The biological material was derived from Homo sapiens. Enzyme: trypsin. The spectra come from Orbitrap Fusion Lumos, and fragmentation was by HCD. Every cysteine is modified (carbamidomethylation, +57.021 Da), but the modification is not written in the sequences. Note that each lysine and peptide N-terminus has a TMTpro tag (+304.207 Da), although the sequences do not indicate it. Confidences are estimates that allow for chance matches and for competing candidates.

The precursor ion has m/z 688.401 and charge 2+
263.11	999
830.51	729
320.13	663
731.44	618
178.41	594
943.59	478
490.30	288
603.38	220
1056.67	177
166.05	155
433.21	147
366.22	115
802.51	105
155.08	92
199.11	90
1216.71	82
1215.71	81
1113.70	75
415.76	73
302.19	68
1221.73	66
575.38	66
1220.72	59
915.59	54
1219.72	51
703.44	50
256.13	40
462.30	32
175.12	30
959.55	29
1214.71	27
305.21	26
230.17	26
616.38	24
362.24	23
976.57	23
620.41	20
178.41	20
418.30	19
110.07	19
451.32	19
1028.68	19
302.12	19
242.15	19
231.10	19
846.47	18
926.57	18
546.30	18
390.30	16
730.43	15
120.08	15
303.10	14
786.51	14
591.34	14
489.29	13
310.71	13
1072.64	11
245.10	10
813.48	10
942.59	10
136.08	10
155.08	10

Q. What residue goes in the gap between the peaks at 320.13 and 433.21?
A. Gap 113.08: leucine or isoleucine (L/I), residue mass 113.08.

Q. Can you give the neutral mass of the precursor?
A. A neutral mass of 1374.787 Da follows from (m/z − 1.00728) × 2.

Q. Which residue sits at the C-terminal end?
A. Methionine, symbol M.

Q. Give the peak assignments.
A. 155.08: internal GP, 166.05: y1, 199.11: y2-CH4SO, 242.15: internal QI, 245.10: y2-H2O, 256.13: y3-CH4SO, 263.11: y2, 302.12: y3-H2O, 305.21: whole tag, 320.13: y3, 362.24: b1, 433.21: y4, 462.30: a2, 490.30: b2, 546.30: y5, 575.38: a3, 603.38: b3, 703.44: a4, 731.44: b4, 802.51: a5, 813.48: b5-NH3, 830.51: b5, 915.59: a6, 926.57: b6-NH3, 943.59: b6, 1028.68: a7, 1056.67: b7, 1113.70: b8

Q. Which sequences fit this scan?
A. GQIQVILGPM[Oxidation] [99%]

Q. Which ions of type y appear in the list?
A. y1, y2, y3, y4 and y5.

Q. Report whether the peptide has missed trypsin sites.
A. Count: 0.

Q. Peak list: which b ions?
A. b1, b2, b3, b4, b5, b6, b7 and b8.